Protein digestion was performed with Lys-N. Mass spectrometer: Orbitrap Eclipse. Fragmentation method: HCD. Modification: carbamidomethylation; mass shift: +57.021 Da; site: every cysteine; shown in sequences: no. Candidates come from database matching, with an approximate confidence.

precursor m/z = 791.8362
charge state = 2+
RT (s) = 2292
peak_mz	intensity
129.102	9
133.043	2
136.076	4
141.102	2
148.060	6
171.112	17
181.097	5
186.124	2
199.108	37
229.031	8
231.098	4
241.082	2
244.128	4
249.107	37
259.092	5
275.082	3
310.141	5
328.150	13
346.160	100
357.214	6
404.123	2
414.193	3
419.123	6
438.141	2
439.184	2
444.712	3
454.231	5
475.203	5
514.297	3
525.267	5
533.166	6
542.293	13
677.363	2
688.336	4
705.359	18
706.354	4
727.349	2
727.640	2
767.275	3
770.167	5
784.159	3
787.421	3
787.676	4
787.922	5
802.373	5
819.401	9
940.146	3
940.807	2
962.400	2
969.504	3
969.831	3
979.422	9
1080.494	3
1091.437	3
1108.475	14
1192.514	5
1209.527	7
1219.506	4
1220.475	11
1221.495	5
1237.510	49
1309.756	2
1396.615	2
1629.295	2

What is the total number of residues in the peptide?
13 residues long.

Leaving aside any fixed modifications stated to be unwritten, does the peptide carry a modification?
Negative.

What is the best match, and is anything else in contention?
KDINAYNCEEPTE
Chance of being right: 99%

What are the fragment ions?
[(133.04, "imm C(cam)"), (136.08, "imm Y"), (148.06, "y1"), (171.11, "int PT-CO"), (181.10, "int PT-H2O"), (199.11, "int PT"), (231.10, "y2-H2O"), (241.08, "int EE-H2O"), (244.13, "b2"), (249.11, "y2"), (259.09, "int EE"), (275.08, "int NC"), (328.15, "y3-H2O"), (346.16, "y3"), (357.21, "b3"), (404.12, "int NCE"), (419.12, "int CEE"), (438.14, "int YNC"), (454.23, "b4-NH3"), (475.20, "y4"), (514.30, "a5"), (525.27, "b5-NH3"), (533.17, "int NCEE"), (542.29, "b5"), (677.36, "a6"), (688.34, "b6-NH3"), (705.36, "b6"), (802.37, "b7-NH3"), (819.40, "b7"), (962.40, "b8-NH3"), (979.42, "b8"), (1091.44, "b9-NH3"), (1108.48, "b9"), (1209.53, "a10"), (1219.51, "b10-H2O"), (1220.48, "b10-NH3"), (1237.51, "b10")]

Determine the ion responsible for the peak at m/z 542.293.
What appears at m/z 542.293 is b5, namely the first 5 residues (KDINA), charge 1+.

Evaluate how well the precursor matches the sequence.
-2.4 ppm, based on a calculated m/z of 791.8381.